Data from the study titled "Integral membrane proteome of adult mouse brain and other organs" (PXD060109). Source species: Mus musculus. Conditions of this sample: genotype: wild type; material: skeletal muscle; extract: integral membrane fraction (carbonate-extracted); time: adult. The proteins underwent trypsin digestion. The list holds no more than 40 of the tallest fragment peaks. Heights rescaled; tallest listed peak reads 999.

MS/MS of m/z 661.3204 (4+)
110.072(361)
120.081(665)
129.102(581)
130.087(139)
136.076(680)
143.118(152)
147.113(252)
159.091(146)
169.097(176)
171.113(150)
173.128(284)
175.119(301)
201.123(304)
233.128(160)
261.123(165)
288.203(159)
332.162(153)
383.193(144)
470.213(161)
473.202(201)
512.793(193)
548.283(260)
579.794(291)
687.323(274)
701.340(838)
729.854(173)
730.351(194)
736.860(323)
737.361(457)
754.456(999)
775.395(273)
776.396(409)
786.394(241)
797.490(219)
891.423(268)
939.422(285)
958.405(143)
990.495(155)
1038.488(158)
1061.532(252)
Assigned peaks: y6 at 701.340 | imm Y at 136.076 | imm F at 120.081 | y13²⁺ iso1 at 737.361 | y13²⁺ at 736.860 | y1 at 175.119 | y14²⁺ at 786.394 | b8 at 958.405
Proposed peptides:
1. TC[Carbamidomethyl]YFIGTDIVATVENEKPSPC[Propionamide]AR [35%]